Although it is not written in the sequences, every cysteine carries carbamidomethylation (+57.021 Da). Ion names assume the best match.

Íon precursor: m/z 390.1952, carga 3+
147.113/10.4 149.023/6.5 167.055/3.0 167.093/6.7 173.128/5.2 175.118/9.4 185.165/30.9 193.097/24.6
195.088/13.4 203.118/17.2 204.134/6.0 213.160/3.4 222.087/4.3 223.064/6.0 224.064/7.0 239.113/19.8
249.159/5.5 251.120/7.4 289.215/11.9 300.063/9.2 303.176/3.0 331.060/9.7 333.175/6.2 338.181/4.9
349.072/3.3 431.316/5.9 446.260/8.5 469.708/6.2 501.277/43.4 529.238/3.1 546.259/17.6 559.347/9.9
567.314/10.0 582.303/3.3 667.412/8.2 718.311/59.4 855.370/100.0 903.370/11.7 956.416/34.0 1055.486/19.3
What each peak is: y4 = 546.259 | y6 +GD = 718.311 | y7 +H = 855.370 | y8 +T = 956.416 | y9 +V = 1055.486 | b2 +LV = 213.160 | y4-NH3 = 529.238 | y8-H2O++ = 469.708 | a2 = 185.165 | internal HG-CO = 167.093 | internal HG = 195.088 | internal TH = 239.113 | internal VTH = 338.181
Potential peptides: {"LVTHGDNREQ": "very strong, 99%"}
Mods: none | Calculated monoisotopic mass: 1167.5632 Da | Precursor error: +0.4 ppm | Intensity explained: 55% | Bond coverage: 5 of 9 | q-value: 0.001 | Taxon: Caenorhabditis elegans | Observed mass: 1167.564 Da | Peptide ends: one end was not made by the enzyme

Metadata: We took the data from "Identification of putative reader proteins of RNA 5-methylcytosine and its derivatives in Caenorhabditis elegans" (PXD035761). Organism: Caenorhabditis elegans. RNA pulldown study to find proteins that read 5-methylcytosine (m5C) and its oxidised derivatives (hm5C, hm5Cm, f5C) in C. elegans. Biotinylated RNA baits carrying modified cytosines in single-strand, double-strand and loop contexts were incubated with whole-worm lysates from gravid adults, with beads-only and unmodified-C baits as controls, in biological triplicate. Proteins were cut into peptides with trypsin. Measured on Q Exactive. Fragment m/z values are singly charged equivalents where a charge could be assigned, and as recorded otherwise.